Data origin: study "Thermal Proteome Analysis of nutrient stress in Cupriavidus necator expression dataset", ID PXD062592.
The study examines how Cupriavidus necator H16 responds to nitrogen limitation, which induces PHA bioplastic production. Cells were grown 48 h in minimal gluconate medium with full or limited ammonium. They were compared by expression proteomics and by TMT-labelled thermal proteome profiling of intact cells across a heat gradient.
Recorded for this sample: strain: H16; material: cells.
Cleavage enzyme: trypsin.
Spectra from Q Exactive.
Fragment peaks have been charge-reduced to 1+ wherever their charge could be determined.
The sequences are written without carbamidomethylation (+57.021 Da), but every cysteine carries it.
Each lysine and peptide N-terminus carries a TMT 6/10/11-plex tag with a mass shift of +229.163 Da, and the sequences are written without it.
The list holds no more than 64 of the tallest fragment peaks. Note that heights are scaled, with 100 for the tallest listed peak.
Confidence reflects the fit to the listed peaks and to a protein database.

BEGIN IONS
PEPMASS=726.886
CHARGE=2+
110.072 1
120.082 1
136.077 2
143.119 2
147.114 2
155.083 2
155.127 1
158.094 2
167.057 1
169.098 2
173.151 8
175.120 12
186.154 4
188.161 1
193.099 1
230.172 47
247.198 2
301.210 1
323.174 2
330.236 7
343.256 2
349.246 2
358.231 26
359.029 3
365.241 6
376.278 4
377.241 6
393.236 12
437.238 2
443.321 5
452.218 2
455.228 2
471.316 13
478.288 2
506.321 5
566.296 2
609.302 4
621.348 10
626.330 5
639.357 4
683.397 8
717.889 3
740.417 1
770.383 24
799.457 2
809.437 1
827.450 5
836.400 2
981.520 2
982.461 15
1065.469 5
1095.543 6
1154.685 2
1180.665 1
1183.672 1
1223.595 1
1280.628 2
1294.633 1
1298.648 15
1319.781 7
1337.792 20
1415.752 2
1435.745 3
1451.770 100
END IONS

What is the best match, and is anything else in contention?
QLPDGSPGPAER 99%

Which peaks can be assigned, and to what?
175.120	y1
626.330	y6
770.383	y8
982.461	y10
1095.543	y11
358.231	b1
471.316	b2
683.397	b4
740.417	b5
827.450	b6
981.520	b8
158.094	y1-NH3
455.228	y4-NH3
609.302	y6-NH3
809.437	b6-H2O
330.236	a1
443.321	a2
799.457	a6
717.889	p-H2O^2+
323.174	internal-PGPA
452.218	internal-PGPAE
230.172	cleaved tag

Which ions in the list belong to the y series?
y1, y6, y8, y10 and y11.